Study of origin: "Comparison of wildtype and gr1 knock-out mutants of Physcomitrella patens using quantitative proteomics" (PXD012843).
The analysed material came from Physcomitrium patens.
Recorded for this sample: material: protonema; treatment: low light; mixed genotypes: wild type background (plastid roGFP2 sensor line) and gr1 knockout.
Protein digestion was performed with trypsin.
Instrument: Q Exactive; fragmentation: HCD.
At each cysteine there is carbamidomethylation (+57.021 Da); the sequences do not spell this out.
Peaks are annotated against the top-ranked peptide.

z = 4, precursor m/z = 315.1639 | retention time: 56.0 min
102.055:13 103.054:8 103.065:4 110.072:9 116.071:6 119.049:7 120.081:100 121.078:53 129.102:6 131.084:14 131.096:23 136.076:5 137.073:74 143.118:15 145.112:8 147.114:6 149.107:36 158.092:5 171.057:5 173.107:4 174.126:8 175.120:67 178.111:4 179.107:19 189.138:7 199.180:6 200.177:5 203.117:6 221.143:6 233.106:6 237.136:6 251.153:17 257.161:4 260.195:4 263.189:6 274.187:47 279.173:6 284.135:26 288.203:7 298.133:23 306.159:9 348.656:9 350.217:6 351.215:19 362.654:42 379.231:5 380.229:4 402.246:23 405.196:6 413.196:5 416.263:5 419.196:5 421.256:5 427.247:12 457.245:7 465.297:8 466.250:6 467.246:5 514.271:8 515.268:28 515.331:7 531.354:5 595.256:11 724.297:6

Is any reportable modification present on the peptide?
No, none.

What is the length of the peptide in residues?
The peptide is 10 residues long.

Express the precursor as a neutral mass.
With 1.00728 as the proton mass, (m/z − 1.00728) × 4 = 1256.626 Da.

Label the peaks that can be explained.
175.120 (y1), 274.187 (y2), 421.256 (y3), 595.256 (b5), 298.133 (b5^2), 724.297 (b6), 362.654 (b6^2), 419.196 (b7^2), 158.092 (y1-NH3), 257.161 (y2-NH3), 102.055 (immonium E), 110.072 (immonium H), 120.081 (immonium F)

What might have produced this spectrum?
DREGHELFVR
Conf.: high, 99%

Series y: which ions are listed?
y1, y2 and y3.

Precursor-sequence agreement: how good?
m/z (calc) = 315.1638; error = +0.2 ppm.

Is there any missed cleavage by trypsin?
Missed cleavage count: 1; located after R2.